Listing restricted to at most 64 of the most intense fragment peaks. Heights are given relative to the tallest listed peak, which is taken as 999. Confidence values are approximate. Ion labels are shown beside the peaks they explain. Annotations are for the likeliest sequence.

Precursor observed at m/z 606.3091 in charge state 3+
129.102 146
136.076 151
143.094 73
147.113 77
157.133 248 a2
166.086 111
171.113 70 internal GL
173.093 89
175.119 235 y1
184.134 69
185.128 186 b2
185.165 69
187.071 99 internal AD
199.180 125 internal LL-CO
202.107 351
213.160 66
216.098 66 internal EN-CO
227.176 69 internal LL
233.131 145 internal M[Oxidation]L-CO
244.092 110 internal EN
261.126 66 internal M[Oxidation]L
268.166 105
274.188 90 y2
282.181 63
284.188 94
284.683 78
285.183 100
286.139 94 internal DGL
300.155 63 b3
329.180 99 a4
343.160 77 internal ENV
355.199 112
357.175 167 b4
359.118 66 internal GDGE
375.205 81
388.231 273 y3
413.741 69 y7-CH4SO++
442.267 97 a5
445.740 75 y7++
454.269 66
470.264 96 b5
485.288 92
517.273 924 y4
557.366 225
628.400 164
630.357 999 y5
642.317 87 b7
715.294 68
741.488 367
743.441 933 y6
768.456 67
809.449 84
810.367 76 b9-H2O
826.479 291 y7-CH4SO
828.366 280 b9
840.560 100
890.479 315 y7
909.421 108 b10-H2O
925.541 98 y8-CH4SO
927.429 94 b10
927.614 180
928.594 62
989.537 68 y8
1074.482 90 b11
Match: IADGLGDGEVM[Oxidation]LLENVR 99%
Modified residues: oxidation on M11
Chemical formula: C76H129N21O28S
Error: +1.0 ppm
Intensity explained: 68%
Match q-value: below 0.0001
Protein match: Phosphoglycerate kinase (Esi_0151_0005, D8LFP9)
Location: 149-165
Organism: Ectocarpus siliculosus
Probable second peptide in the scan: ATLSVIAPLLSK [z=2] - y1 147.11, b2 173.09, y5 557.37, y6 628.40, y7 741.49, y8 840.56

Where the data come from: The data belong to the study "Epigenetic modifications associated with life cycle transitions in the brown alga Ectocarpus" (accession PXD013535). Taxon: Ectocarpus siliculosus. Sample details: strain: Ec32; material: histones from isolated nuclei; extract: acid-extracted histones, SDS-PAGE gel band, protease digest. Proteolytic enzyme: trypsin. Spectra were recorded on Q Exactive HF-X using HCD fragmentation.